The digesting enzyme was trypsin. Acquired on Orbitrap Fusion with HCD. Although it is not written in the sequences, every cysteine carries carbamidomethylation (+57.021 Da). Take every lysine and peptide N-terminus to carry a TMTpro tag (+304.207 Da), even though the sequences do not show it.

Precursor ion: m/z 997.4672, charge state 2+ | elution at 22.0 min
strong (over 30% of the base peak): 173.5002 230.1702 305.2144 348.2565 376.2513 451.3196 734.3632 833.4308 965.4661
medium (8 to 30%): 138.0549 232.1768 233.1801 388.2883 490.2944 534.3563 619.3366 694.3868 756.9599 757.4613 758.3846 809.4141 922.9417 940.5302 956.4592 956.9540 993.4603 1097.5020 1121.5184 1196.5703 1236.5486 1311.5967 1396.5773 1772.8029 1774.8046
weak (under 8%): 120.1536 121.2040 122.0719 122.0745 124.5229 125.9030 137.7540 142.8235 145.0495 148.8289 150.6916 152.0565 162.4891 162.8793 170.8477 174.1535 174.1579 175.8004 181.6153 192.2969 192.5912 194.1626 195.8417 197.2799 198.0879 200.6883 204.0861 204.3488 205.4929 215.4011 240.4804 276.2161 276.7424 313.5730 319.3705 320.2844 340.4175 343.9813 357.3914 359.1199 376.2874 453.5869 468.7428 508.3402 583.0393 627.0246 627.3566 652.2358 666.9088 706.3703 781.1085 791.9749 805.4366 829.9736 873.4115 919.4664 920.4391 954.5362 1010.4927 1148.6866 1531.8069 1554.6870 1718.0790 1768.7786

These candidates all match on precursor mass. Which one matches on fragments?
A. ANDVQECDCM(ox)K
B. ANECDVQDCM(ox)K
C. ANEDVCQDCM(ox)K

C, namely ANEDVCQDCM(ox)K. The b and y ion matches total 8 for A, 10 for B and 12 for C.

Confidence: 99%
Peak identities: 305.21 -> tag ion, 348.26 -> a_1, 359.12 -> NED internal, 376.25 -> b_1, 451.32 -> y_1, 490.29 -> b_2, 534.36 -> y_2-64, 619.34 -> b_3, 694.39 -> y_3-64, 706.37 -> a_4, 734.36 -> b_4, 758.38 -> y_3, 805.44 -> a_5, 809.41 -> y_4-64, 833.43 -> b_5, 873.41 -> y_4, 965.47 -> a_6, 993.46 -> b_6, 1097.50 -> y_6-64, 1121.52 -> b_7, 1196.57 -> y_7-64, 1236.55 -> b_8, 1311.60 -> y_8-64, 1396.58 -> b_9, 1554.69 -> y_10-64